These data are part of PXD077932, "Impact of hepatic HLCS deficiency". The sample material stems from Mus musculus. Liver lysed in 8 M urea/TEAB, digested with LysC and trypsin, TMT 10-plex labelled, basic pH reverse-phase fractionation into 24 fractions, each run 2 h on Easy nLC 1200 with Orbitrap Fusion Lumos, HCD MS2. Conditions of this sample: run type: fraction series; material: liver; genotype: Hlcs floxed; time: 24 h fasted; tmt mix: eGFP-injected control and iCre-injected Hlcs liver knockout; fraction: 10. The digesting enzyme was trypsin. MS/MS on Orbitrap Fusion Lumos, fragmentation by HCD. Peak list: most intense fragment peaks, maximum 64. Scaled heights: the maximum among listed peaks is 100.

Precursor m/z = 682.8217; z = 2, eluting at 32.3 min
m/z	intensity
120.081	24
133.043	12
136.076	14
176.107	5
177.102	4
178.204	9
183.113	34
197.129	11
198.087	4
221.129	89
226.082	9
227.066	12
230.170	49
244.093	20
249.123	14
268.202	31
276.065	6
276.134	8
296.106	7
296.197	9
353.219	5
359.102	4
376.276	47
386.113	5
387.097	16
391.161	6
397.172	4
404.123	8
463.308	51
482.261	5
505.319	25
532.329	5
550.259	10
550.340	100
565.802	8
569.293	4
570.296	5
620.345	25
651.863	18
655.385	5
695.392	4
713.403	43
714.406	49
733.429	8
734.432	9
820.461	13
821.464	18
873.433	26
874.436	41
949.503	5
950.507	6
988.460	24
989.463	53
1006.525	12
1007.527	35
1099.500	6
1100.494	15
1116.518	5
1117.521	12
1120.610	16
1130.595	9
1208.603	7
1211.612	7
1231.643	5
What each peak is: y1 +K(tmt) at 376.28; y2 +S at 463.31; y3 +S at 550.34; y4 +Y at 713.40; y5 +C(cam) at 873.43; y6 +D at 988.46; y7 +Q at 1116.52; b2 +TF at 249.12; y3-H2O at 532.33; y4-H2O at 695.39; y7-NH3 at 1099.50; a2 at 221.13; int(QD) at 244.09; int(DC(cam)) at 276.07; int(FQ) at 276.13; int(FQD) at 391.16; int(QDC(cam)) at 404.12; imm. F at 120.08; imm. C(cam) at 133.04; imm. Y at 136.08; tag ion at 230.17
Candidate: TFQDC(cam)YSSK(tmt) (confidence 99%)
Modifications: carbamidomethylation on C5 and a TMT 6/10/11-plex tag on K9
Chemical formula: C56[13C]4H90N13[15N]O20S
Monoisotopic mass: 1363.6281 Da
Mass error: +0.5 ppm